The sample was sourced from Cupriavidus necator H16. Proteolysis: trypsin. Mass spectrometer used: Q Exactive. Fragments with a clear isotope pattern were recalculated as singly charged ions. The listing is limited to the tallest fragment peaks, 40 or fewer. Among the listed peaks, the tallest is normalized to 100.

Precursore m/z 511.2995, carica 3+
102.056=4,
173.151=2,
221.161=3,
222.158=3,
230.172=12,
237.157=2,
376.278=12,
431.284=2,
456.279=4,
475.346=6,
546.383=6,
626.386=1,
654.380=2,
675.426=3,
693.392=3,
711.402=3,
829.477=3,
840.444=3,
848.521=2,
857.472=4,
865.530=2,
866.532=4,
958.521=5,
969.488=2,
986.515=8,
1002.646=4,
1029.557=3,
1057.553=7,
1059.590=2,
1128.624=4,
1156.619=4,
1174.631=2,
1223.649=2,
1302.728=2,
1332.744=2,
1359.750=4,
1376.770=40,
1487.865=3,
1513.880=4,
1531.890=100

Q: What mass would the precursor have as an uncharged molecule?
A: A neutral mass of 1530.877 Da follows from (m/z − 1.00728) × 3.

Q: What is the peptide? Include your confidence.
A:
- (tmt)-SRPTGEEAVK(tmt), high, 99%

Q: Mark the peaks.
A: 376.28: y(1); 475.35: y(2); 546.38: y(3); 675.43: y(4); 1059.59: y(8); 237.16: b(2)(2+); 857.47: b(6); 986.52: b(7); 1057.55: b(8); 1156.62: b(9); 456.28: b(2)-NH3; 654.38: b(4)-NH3; 711.40: b(5)-NH3; 840.44: b(6)-NH3; 969.49: b(7)-NH3; 829.48: a(6); 958.52: a(7); 1029.56: a(8); 1128.62: a(9); 1531.89: p; 102.06: Imm-E; 230.17: cleaved tag

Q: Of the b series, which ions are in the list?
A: b2, b6, b7, b8 and b9.

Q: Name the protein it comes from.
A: Acetyl-coenzyme A synthetase (acsA, P31638), residues 581 to 590; number of other genes with the same peptide: 1.

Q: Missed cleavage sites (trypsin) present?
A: None were missed.

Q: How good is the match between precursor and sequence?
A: The m/z should be 511.2997 in theory, so the error is -0.3 ppm.